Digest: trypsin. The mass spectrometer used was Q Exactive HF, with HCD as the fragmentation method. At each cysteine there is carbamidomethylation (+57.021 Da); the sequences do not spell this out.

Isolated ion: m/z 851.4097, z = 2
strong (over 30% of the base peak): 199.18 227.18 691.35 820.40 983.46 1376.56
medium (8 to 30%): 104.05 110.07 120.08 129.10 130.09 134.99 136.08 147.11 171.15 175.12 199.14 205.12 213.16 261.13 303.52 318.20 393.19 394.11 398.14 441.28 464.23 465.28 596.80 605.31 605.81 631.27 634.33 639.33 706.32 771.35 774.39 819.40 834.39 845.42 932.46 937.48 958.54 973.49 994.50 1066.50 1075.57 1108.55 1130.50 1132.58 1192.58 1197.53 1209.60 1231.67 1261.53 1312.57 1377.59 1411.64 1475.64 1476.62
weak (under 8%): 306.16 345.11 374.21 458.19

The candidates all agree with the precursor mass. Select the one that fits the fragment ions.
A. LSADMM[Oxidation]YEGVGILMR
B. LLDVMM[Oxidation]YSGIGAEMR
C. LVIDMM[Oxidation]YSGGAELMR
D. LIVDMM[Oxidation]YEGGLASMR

Answer: D, LIVDMM[Oxidation]YEGGLASMR. How many b and y ions does each candidate match? 2 for A, 10 for B, 10 for C and 15 for D.

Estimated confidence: firm, 99%
Ions assigned:
  104.05 imm M
  136.08 imm Y
  175.12 y1
  199.18 a2
  213.16 int IV
  227.18 b2
  306.16 y2
  393.19 y3
  394.11 int DMM[Oxidation]
  441.28 b4
  464.23 y4
  631.27 y11(2+)
  634.33 y6
  691.35 y7
  819.40 precursor-CH4SO(2+)
  820.40 y8
  983.46 y9
  1066.50 y10-CH4SO
  1130.50 y10
  1261.53 y11
  1312.57 y12-CH4SO
  1376.56 y12
  1411.64 y13-CH4SO
  1475.64 y13